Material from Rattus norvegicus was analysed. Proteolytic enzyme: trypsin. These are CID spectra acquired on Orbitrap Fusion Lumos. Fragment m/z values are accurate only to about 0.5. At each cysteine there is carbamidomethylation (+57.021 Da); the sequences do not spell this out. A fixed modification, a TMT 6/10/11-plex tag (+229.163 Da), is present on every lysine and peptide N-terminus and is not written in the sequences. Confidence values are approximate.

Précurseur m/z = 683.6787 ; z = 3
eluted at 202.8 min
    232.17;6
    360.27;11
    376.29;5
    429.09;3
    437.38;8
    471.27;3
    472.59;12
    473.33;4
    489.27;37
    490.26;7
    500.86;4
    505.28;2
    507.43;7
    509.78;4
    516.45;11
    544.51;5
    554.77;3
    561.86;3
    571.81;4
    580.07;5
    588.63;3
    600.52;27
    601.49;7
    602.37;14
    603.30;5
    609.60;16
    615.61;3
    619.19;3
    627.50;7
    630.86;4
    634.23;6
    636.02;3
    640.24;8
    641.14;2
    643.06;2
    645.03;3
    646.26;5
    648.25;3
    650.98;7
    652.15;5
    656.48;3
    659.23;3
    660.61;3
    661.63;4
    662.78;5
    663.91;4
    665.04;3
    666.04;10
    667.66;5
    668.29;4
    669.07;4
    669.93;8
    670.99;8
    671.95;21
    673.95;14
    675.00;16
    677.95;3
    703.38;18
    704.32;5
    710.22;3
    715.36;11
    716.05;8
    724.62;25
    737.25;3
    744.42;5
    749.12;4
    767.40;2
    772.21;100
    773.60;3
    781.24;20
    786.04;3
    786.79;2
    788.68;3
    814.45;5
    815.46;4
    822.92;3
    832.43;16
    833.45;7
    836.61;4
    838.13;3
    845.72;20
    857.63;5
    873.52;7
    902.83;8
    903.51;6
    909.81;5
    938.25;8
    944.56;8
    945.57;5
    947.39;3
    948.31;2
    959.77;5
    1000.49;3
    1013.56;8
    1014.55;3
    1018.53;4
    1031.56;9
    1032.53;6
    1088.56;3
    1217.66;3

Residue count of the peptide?
Residues: 16.

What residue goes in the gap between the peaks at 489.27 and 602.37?
With a residue mass of 113.08, leucine or isoleucine (L/I) matches the gap of 113.10.

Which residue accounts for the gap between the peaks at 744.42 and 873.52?
The spacing of 129.10 matches glutamate (E), whose residue mass is 129.04.

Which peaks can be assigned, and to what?
- y2, 232.17
- y3, 360.27
- y4, 489.27
- y5, 602.37
- y6, 703.38
- y7, 832.43
- y8, 1018.53
- y8^2+, 509.78
- b5, 744.42
- b6, 873.52
- b7, 944.56
- b8, 1031.56
- b8^2+, 516.45
- b9, 1217.66
- b9^2+, 609.60
- b10^2+, 673.95
- b11^2+, 724.62
- b13^2+, 845.72
- b15^2+, 938.25
- y7-18, 814.45
- b9-18^2+, 600.52
- b11-18^2+, 715.36
- b12-18^2+, 772.21
- y4 isotope, 490.26
- y5 isotope, 603.30
- y6 isotope, 704.32
- y7 isotope, 833.45
- b7 isotope, 945.57
- b8 isotope, 1032.53

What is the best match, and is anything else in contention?
ALGCLEASWETIEQGR
Assignment confidence: 0.99

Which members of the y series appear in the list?
y2, y3, y4, y5, y6, y7 and y8.

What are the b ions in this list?
b5, b6, b7, b8, b9, b10, b11, b13 and b15.

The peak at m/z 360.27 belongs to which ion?
m/z 360.27 is identified as y3, representing the last 3 residues (QGR), charge 1+.

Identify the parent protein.
Murinoglobulin-1 (Mug1, Q03626), residues 1137 to 1152 (not unique: other genes encoding it, 1).